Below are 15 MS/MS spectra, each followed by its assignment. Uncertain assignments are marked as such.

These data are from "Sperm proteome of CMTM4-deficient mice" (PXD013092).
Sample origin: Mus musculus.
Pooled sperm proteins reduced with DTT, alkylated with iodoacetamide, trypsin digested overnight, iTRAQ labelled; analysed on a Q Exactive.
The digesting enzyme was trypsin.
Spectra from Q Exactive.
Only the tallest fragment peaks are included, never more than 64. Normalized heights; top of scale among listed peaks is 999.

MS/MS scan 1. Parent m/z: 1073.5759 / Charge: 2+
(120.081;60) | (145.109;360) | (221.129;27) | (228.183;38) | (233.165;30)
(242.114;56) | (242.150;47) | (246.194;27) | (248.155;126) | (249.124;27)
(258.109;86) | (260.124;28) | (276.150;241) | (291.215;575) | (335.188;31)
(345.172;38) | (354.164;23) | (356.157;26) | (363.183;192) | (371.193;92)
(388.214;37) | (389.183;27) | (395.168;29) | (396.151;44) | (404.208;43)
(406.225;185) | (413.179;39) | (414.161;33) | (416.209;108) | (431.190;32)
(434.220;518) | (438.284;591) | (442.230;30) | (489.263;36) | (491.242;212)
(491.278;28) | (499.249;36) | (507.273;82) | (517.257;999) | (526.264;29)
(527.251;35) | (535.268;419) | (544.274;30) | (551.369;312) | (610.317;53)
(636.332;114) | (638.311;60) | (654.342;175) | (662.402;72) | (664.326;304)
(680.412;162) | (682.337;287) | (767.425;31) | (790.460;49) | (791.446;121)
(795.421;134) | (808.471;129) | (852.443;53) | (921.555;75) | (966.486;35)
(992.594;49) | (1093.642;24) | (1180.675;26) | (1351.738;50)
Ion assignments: y1 (291.22), y2 (438.28), y3 (551.37), y4 (680.41), y5 (808.47), y6 (921.56), y7 (992.59), y8 (1093.64), y9 (1180.68), y11 (1351.74), b1 (276.15), b2 (363.18), b3 (434.22), b4 (535.27), b5 (682.34), b6 (795.42), b7 (852.44), b8 (966.49), y4-H2O (662.40), y5-H2O (790.46), y5-NH3 (791.45), b2-H2O (345.17), b3-H2O (416.21), b4-H2O (517.26), b5-H2O (664.33), a1 (248.16), a2 (335.19), a3 (406.23), a4 (507.27), a5 (654.34), a6 (767.43), int TF-CO (221.13), int SAT-H2O (242.11), int IQ (242.15), int TF (249.12), int QE (258.11), int SAT (260.12), int IQE (371.19), int AIQE (442.23), immonium F (120.08), whole tag (145.11)
Best candidate: [+144.1021]-MSATFIGNSTAIQELFK[+144.1021], 0.98

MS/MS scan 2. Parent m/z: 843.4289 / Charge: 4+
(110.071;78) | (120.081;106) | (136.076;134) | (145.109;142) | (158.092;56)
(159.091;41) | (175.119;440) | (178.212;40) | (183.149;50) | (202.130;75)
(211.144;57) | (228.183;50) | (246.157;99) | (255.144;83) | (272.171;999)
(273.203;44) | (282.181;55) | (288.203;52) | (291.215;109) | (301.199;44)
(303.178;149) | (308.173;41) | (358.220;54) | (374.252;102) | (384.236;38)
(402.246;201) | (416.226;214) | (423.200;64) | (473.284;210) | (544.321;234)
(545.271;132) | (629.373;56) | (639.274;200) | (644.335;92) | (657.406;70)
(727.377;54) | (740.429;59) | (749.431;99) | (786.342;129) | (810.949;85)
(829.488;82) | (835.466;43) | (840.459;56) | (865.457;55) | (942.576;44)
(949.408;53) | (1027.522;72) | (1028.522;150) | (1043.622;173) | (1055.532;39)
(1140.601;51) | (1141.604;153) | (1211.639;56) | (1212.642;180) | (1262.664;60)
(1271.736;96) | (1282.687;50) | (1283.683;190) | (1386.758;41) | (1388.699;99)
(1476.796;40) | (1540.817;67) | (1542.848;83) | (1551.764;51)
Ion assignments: y1 (175.12), y2 (272.17), b1 (308.17), b2 (423.20), b4 (639.27), b5 (786.34), b6 (949.41), y1-NH3 (158.09), y2-NH3 (255.14), int PLA (282.18), immonium F (120.08), immonium Y (136.08), whole tag (145.11)
Best candidate: [+144.1021]-YDTDFYVLDK[+144.1021]YPLAVRPFYTMPDPR, 0.90

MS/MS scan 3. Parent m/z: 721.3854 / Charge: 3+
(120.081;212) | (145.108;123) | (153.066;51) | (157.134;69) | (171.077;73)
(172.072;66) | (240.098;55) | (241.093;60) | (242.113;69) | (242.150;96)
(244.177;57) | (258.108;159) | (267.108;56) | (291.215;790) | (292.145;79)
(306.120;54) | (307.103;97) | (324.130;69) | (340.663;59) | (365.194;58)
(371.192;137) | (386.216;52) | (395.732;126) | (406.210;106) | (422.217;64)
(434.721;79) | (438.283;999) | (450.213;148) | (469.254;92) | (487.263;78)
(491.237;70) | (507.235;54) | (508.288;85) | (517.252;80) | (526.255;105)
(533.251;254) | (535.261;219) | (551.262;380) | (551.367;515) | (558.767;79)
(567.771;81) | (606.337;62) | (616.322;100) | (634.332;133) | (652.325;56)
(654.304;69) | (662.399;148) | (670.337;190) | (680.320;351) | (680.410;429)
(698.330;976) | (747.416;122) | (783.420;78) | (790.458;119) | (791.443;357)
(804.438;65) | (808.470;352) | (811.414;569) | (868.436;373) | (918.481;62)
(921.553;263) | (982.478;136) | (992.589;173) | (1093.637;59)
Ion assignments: y1 (291.22), y2 (438.28), y3 (551.37), y4 (680.41), y5 (808.47), y6 (921.55), y7 (992.59), y8 (1093.64), b1 (292.15), b3 (450.21), b4 (551.26), b5 (698.33), b6 (811.41), b7 (868.44), b8 (982.48), y4-H2O (662.40), y5-H2O (790.46), y5-NH3 (791.44), y5-H2O 2+ (395.73), b3-CH4SO (386.22), b4-CH4SO (487.26), b4-H2O (533.25), b5-CH4SO (634.33), b5-H2O (680.32), b6-CH4SO (747.42), b7-CH4SO (804.44), b8-CH4SO (918.48), a3 (422.22), a5 (670.34), a6 (783.42), int GN (172.07), int QE-H2O (240.10), int IQ (242.15), int QE (258.11), int IQE (371.19), immonium F (120.08), whole tag (145.11)
Best candidate: [+144.1021]-M[+15.9949]ASTFIGNSTAIQELFK[+144.1021], 0.40 / [+144.1021]-M[+15.9949]SATFIGNSTAIQELFK[+144.1021], 0.35 / [+144.1021]-MSSTFIGNSTAIQELFK[+144.1021], 0.15
The evidence is split between these peptides.

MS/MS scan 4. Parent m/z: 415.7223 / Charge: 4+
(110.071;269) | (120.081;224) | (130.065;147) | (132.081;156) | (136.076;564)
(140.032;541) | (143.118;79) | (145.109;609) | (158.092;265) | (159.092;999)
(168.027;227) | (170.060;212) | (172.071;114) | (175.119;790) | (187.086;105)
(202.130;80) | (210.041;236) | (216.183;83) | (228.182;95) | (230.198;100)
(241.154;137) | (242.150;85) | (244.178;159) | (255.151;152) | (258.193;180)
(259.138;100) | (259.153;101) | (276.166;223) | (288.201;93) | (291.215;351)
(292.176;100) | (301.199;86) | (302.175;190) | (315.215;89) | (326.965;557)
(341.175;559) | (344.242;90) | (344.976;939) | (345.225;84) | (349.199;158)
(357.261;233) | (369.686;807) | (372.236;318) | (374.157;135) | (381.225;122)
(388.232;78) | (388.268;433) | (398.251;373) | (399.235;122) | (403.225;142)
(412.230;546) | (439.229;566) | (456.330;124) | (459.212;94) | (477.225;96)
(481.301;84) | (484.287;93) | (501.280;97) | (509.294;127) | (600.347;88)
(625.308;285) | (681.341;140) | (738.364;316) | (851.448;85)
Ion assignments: y1 (175.12), y2 (276.17), y3 (439.23), y4 (625.31), b1 (259.15), b2 (372.24), b3 (509.29), b3 2+ (255.15), b5 (681.34), b5 2+ (341.18), b6 (738.36), b6 2+ (369.69), b7 (851.45), y1-NH3 (158.09), y2-NH3 (259.14), a2 (344.24), a3 (481.30), int GIA (242.15), immonium H (110.07), immonium Y (136.08), immonium W (159.09), whole tag (145.11)
Best candidate: [+144.1021]-NLHGDGIALWYTR, 0.99

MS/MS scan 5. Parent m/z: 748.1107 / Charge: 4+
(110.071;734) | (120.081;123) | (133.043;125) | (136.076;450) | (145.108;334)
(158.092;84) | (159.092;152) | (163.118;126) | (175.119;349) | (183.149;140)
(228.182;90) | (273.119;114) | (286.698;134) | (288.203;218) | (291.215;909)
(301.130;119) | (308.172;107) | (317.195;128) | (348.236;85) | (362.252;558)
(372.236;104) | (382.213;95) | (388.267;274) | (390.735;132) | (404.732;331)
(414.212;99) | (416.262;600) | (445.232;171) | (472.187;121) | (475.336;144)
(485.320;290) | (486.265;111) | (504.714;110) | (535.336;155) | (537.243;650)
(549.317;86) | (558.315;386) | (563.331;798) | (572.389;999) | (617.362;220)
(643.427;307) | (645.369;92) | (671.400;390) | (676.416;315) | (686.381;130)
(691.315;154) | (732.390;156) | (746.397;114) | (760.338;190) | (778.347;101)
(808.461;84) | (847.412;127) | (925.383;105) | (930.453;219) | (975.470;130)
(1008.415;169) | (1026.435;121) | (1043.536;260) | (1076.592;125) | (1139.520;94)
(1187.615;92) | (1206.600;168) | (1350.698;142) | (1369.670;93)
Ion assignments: y1 (291.22), y2 (362.25), y3 (475.34), y4 (572.39), y4 2+ (286.70), y5 (643.43), b3 (537.24), b5 (691.32), b6 (778.35), b7 (925.38), b8 (1026.44), b9 (1139.52), b6-H2O (760.34), b8-H2O (1008.42), int SNA (273.12), immonium C(cam) (133.04), immonium Y (136.08), whole tag (145.11)
Best candidate: [+144.1021]-DYNPGSM[+15.9949]TIVSNASC[+57.0215]TTNC[+57.0215]LAPLAK[+144.1021], 0.90

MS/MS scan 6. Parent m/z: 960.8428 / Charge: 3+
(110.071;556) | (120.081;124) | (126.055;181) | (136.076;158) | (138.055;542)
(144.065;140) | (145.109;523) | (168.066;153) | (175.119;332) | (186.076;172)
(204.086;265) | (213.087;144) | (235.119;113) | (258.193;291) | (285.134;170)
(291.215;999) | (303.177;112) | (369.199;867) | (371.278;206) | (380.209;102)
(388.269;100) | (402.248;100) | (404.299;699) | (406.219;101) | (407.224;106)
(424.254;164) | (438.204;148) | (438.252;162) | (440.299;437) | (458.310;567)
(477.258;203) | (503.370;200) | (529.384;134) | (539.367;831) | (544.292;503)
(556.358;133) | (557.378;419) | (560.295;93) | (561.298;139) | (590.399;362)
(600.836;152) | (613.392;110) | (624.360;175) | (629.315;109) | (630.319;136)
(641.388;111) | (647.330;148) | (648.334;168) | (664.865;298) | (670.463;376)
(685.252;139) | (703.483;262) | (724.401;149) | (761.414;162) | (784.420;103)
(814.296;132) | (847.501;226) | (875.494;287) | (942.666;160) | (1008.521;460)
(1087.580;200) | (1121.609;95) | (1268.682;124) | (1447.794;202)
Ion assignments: y1 (175.12), y3 (369.20), y9 (1008.52), y10 (1121.61), y10 2+ (561.30), y11 (1268.68), b5 (641.39), b7 (875.49), b7 2+ (438.25), b9 (1087.58), b9 2+ (544.29), b10 2+ (600.84), b11 2+ (664.87), b5-NH3 (624.36), a5 (613.39), a7 (847.50), immonium H (110.07), immonium F (120.08), whole tag (145.11)
Best candidate: [+144.1021]-SRPGVPHPDIQFHFLPSQVIDHGR, 0.90

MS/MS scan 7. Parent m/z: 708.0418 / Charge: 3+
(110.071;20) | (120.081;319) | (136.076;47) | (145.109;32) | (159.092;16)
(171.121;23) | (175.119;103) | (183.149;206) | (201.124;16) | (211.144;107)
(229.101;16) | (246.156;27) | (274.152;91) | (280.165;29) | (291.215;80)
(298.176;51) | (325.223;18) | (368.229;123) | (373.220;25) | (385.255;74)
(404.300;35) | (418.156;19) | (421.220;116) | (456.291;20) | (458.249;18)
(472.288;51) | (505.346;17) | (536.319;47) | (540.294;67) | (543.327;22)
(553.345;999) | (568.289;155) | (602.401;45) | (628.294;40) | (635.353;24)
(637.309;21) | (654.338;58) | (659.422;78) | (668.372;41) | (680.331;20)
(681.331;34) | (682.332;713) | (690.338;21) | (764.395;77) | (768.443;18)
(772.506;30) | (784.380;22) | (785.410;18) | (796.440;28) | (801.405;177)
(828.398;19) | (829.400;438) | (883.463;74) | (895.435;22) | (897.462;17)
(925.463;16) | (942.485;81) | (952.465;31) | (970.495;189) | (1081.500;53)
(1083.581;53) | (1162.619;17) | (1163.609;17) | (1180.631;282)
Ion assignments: y1 (175.12), y3 (385.26), y4 (456.29), y5 (553.35), y6 (668.37), y8 (883.46), y9 (970.50), y10 (1083.58), y11 (1180.63), b1 (274.15), b2 (421.22), b3 (568.29), b4 (682.33), b5 (829.40), b6 (942.49), y3-NH3 (368.23), y5-NH3 (536.32), y11-H2O (1162.62), y11-NH3 (1163.61), b6-NH3 (925.46), a1 (246.16), a3 (540.29), a4 (654.34), a5 (801.41), int LP-CO (183.15), int LS (201.12), int LP (211.14), int PLS-H2O (280.17), int PLS (298.18), int SSQD (418.16), int PLSSQD (628.29), immonium F (120.08), whole tag (145.11)
Best candidate: [+144.1021]-EFFNFLPLSSQDPAPIR, 0.99

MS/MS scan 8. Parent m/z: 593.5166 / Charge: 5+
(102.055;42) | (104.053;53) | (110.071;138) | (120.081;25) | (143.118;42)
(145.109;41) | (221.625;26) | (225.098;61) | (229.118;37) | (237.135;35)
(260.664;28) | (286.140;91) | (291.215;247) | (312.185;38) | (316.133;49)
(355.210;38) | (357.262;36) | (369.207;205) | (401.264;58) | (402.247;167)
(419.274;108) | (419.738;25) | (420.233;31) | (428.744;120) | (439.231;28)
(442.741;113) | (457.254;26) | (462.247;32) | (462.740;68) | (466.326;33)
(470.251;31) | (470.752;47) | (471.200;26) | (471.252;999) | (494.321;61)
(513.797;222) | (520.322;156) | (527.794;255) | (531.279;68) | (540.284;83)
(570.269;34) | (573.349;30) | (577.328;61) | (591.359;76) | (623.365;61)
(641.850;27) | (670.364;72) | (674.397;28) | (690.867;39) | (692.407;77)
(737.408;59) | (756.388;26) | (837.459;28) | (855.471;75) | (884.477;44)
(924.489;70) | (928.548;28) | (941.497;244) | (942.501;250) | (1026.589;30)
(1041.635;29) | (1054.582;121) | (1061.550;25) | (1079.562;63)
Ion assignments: y1 (291.22), y2 (419.27), y3 (520.32), y3 2+ (260.66), y4 (591.36), y5 (692.41), y6 (855.47), y7 (942.50), y8 (1079.56), y8 2+ (540.28), y11 2+ (690.87), y12 2+ (756.39), b2 (357.26), b3 (494.32), b4 (623.37), b4 2+ (312.19), b5 (737.41), b5 2+ (369.21), b6 (884.48), b6 2+ (442.74), b7 (941.50), b7 2+ (471.25), b8 (1054.58), b8 2+ (527.79), b9 2+ (577.33), b10 2+ (641.85), b11 2+ (670.36), y2-H2O (401.26), y2-NH3 (402.25), y4-H2O (573.35), y5-H2O (674.40), y6-H2O (837.46), y7-H2O (924.49), y8-H2O (1061.55), y8-H2O 2+ (531.28), b7-H2O 2+ (462.25), b7-NH3 2+ (462.74), a3 (466.33), a8 (1026.59), int HS (225.10), int VE (229.12), int VH (237.14), int VEG (286.14), int TTVH (439.23), immonium E (102.06), immonium M (104.05), immonium H (110.07), immonium F (120.08), whole tag (145.11)
Best candidate: [+144.1021]-VIHENFGIVEGLMTTVHSYTATQK[+144.1021], 0.99

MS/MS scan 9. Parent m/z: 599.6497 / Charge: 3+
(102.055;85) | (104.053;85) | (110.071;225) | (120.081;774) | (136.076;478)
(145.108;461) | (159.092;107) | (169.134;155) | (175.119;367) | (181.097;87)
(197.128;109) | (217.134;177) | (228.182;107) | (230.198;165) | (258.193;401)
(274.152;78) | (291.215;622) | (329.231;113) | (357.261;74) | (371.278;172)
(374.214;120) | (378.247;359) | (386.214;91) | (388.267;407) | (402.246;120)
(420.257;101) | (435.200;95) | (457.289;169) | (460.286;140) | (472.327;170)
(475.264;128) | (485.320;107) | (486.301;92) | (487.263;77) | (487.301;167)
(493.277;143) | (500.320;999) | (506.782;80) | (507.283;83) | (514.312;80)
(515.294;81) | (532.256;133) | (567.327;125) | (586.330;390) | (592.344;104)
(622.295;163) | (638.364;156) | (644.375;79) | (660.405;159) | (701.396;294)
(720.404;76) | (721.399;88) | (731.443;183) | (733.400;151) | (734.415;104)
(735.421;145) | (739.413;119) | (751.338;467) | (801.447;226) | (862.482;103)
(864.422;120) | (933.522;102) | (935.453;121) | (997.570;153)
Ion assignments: y1 (175.12), y4 (460.29), y6 (660.41), y7 (731.44), y8 (862.48), y9 (933.52), b4 (622.30), b5 (751.34), b6 (864.42), b7 (935.45), y10-NH3 2+ (515.29), immonium E (102.06), immonium M (104.05), immonium F (120.08), whole tag (145.11)
Best candidate: [+144.1021]-FSNEEIAMATVTALR, 0.99

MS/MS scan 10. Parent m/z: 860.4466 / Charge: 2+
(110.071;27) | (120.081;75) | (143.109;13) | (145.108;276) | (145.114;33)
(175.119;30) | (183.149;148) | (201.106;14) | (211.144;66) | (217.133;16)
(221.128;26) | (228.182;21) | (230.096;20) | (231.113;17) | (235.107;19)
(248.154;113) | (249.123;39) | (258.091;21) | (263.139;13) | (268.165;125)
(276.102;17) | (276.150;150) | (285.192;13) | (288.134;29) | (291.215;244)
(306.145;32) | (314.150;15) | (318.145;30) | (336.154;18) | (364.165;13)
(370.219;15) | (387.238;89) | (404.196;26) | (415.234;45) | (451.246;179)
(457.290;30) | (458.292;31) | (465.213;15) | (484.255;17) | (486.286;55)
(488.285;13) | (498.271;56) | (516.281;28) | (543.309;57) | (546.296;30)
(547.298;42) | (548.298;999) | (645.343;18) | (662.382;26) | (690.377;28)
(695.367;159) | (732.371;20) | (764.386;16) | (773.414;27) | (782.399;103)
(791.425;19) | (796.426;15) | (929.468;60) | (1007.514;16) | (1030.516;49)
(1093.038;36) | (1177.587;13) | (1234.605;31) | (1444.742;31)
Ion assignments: y1 (291.22), y2 (451.25), y3 (548.30), y4 (695.37), y5 (782.40), y6 (929.47), y7 (1030.52), y8 (1177.59), y9 (1234.61), y11 (1444.74), b1 (276.15), b3 (486.29), b4 (543.31), b5 (690.38), b6 (791.43), y5-H2O (764.39), b6-H2O (773.41), b8-H2O (1007.51), a1 (248.15), a3 (458.29), a5 (662.38), int PL-CO (183.15), int PL (211.14), int FT-CO (221.13), int PC[+57.0215]-CO (230.10), int FT-H2O (231.11), int FS (235.11), int FT (249.12), int PC[+57.0215] (258.09), int PLG (268.17), int GFT-H2O (288.13), int GFT (306.15), int TFS-H2O (318.15), int TFS (336.15), int PLGF (415.23), int PLGFT (516.28), immonium F (120.08), whole tag (145.11)
Best candidate: [+144.1021]-MPLGFTFSFPC[+57.0215]K[+144.1021], 0.99

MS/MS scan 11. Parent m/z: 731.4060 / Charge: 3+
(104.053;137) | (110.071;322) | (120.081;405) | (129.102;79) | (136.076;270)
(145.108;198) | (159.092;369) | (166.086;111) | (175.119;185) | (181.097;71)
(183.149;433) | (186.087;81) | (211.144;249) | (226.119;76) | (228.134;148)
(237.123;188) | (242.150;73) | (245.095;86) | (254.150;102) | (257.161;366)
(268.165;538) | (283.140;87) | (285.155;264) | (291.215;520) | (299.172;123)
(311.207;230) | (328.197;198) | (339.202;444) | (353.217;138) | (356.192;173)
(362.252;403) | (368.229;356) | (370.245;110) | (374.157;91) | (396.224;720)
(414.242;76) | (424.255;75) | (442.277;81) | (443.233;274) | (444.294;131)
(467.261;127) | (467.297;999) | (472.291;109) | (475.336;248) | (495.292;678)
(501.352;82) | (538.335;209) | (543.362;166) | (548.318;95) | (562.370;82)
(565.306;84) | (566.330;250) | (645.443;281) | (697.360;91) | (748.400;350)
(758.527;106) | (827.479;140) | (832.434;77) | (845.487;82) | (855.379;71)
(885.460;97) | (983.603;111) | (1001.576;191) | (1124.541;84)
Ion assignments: y1 (291.22), y2 (362.25), y4 (562.37), b3 (472.29), b5 (748.40), b6 (885.46), b6 2+ (443.23), y7-NH3 2+ (467.26), y8-CH4SO (983.60), a3 (444.29), immonium M (104.05), immonium H (110.07), immonium F (120.08), whole tag (145.11)
Best candidate: [+144.1021]-VLDFEHFLPM[+15.9949]LQTVAK[+144.1021], 0.90

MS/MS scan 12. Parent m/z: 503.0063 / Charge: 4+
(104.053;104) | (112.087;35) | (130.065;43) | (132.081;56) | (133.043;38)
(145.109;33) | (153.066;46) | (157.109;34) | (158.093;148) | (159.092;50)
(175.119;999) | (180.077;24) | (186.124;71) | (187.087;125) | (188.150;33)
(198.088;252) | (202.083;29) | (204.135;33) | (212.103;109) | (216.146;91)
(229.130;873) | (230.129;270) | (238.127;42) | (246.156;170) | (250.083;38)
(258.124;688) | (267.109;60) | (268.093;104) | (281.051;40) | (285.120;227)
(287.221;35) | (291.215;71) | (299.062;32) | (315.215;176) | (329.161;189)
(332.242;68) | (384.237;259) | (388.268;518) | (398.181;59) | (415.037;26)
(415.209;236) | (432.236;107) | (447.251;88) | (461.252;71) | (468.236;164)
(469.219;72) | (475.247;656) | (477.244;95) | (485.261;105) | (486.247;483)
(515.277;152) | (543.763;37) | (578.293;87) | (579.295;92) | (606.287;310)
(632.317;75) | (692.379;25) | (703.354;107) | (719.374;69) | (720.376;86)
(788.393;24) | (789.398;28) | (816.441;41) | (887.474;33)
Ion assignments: y1 (175.12), y2 (246.16), y3 (432.24), y5 (632.32), y6 (703.35), y7 (816.44), y8 (887.47), b1 (216.15), b2 (315.22), b3 (475.25), b4 (606.29), b5 (719.37), y1-H2O (157.11), y1-NH3 (158.09), y2-NH3 (229.13), y3-NH3 (415.21), y4-H2O (485.26), y4-NH3 (486.25), b6-H2O (788.39), a1 (188.15), a2 (287.22), a3 (447.25), a4 (578.29), int SN (202.08), int AW-CO (230.13), int AW (258.12), int AWA (329.16), immonium M (104.05), immonium R-NH3 (112.09), immonium C(cam) (133.04), immonium W (159.09), whole tag (145.11)
Best candidate: [+144.1021]-AVC[+57.0215]MLSNTTAIAEAWAR, 0.99

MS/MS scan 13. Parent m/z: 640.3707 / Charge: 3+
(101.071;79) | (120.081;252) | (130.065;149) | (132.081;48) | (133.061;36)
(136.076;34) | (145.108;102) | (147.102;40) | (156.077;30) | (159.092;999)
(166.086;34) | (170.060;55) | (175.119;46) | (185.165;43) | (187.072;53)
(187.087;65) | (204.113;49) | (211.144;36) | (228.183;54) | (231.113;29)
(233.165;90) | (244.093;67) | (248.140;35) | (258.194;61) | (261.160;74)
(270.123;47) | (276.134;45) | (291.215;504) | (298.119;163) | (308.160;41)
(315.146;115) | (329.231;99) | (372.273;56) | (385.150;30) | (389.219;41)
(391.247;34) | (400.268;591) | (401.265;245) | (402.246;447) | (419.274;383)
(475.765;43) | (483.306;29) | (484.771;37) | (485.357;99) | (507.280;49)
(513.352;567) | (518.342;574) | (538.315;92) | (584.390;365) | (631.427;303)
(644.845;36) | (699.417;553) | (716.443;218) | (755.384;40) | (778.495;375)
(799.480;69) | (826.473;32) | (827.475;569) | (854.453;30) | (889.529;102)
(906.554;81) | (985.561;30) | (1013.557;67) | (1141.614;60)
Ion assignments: y1 (291.22), y2 (419.27), y3 (518.34), y4 (631.43), y5 (778.50), y6 (906.55), b1 (258.19), b2 (329.23), b3 (400.27), b4 (513.35), b5 (584.39), b6 (699.42), b7 (827.48), b8 (1013.56), b9 (1141.61), y2-H2O (401.27), y2-NH3 (402.25), y6-NH3 (889.53), a3 (372.27), a4 (485.36), a7 (799.48), a8 (985.56), int AD (187.07), int FL-CO (233.17), int DQ (244.09), int QF-CO (248.14), int FL (261.16), int QF (276.13), int QW (315.15), int QFL (389.22), immonium Q (101.07), immonium F (120.08), immonium W (159.09), whole tag (145.11)
Best candidate: [+144.1021]-LAALADQWQFLVQK[+144.1021], 0.99

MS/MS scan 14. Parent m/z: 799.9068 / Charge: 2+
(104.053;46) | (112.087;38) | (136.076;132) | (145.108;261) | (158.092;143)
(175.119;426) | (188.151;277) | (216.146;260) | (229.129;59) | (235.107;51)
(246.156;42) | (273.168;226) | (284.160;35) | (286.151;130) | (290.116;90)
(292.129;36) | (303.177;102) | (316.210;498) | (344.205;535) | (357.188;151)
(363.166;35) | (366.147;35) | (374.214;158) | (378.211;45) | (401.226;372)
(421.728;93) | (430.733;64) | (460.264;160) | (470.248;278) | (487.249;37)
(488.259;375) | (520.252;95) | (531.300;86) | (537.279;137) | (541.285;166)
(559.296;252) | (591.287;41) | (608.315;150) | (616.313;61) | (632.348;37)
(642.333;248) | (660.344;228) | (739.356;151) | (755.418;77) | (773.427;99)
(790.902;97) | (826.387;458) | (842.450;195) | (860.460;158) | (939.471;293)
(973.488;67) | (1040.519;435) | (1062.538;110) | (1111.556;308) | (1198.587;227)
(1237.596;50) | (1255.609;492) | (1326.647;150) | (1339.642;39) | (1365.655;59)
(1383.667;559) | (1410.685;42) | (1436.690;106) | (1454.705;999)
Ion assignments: y1 (175.12), y2 (246.16), y3 (303.18), y4 (374.21), y5 (537.28), y6 (608.32), y7 (739.36), y8 (826.39), y9 (939.47), y10 (1040.52), y11 (1111.56), y12 (1198.59), y13 (1255.61), y14 (1326.65), y15 (1383.67), b1 (216.15), b2 (273.17), b3 (344.21), b4 (401.23), b5 (488.26), b6 (559.30), b7 (660.34), b8 (773.43), b9 (860.46), b11 (1062.54), y1-NH3 (158.09), y2-NH3 (229.13), y3-NH3 (286.15), y4-NH3 (357.19), y5-NH3 (520.25), y6-NH3 (591.29), y13-H2O (1237.60), y15-H2O (1365.66), b6-H2O (541.29), b7-H2O (642.33), b8-H2O (755.42), b9-H2O (842.45), b10-H2O (973.49), a1 (188.15), a3 (316.21), a5 (460.26), a6 (531.30), a7 (632.35), precursor-H2O 2+ (790.90), int AY (235.11), int SMA (290.12), int YAG (292.13), int AYAG (363.17), int MAY (366.15), immonium M (104.05), immonium R-NH3 (112.09), immonium Y (136.08), whole tag (145.11)
Best candidate: [+144.1021]-AGAGSATLSMAYAGAR, 0.99

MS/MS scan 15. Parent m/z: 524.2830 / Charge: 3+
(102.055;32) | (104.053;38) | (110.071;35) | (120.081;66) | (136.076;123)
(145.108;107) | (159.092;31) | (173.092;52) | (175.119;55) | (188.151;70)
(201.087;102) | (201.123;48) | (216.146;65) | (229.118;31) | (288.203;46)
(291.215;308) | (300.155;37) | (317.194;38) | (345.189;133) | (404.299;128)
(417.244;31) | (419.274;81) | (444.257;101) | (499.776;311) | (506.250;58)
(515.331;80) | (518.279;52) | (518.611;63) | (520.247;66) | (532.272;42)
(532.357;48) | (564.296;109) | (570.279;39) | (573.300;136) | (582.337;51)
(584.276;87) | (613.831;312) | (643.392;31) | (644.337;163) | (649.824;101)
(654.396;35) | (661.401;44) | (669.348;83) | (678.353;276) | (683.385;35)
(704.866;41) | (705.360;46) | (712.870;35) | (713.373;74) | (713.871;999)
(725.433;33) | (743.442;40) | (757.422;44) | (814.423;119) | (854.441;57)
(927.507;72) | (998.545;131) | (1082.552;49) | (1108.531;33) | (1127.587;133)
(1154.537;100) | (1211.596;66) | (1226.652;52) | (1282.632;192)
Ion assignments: y1 (291.22), y2 (404.30), y8 (1127.59), y8 2+ (564.30), y10 2+ (678.35), b1 (216.15), b3 (444.26), y10-H2O 2+ (669.35), a1 (188.15), precursor-H2O 3+ (518.28), precursor-NH3 3+ (518.61), immonium M (104.05), immonium F (120.08), whole tag (145.11)
Best candidate: [+144.1021]-ALDTM[+15.9949]NFDVIK[+144.1021], 0.85 / another sequence or form, 0.15